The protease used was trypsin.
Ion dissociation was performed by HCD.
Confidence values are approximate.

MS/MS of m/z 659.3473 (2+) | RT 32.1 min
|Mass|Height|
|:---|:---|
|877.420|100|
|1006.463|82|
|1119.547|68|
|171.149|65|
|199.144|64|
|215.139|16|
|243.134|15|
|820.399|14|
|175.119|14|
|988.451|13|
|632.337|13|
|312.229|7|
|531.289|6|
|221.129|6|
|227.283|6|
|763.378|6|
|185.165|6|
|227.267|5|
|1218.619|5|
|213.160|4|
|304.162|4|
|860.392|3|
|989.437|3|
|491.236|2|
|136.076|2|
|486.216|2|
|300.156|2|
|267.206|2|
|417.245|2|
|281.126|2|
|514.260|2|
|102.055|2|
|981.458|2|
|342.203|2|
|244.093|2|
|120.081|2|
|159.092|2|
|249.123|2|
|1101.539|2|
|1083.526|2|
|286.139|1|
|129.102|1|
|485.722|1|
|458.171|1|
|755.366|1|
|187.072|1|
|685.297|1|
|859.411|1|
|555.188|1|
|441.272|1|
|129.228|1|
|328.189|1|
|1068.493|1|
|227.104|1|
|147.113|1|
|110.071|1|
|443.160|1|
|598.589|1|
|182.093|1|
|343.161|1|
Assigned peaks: 877.420 -> y8 | 1006.463 -> y9 | 1119.547 -> y10 | 171.149 -> a2 | 199.144 -> b2 | 215.139 -> IE-28 internal | 243.134 -> IE internal | 820.399 -> y7 | 175.119 -> y1 | 988.451 -> y9-18 | 632.337 -> y5 | 312.229 -> b3 | 531.289 -> y4 | 763.378 -> y6 | 185.165 -> VI-28 internal | 1218.619 -> y11 | 213.160 -> VI internal | 304.162 -> y2 | 860.392 -> y8-17 | 989.437 -> y9-17 | 300.156 -> IEG internal | 417.245 -> y3 | 514.260 -> y4-17 | 102.055 -> imm(E) | 342.203 -> VIE internal | 244.093 -> EGG internal | 1101.539 -> y10-18 | 187.072 -> EG internal | 859.411 -> y8-18 | 441.272 -> b4
Rank 1: VVIEGGMTNLER (near certain)
Error: +3.2 ppm
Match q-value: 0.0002
Measured neutral mass: 1316.680 Da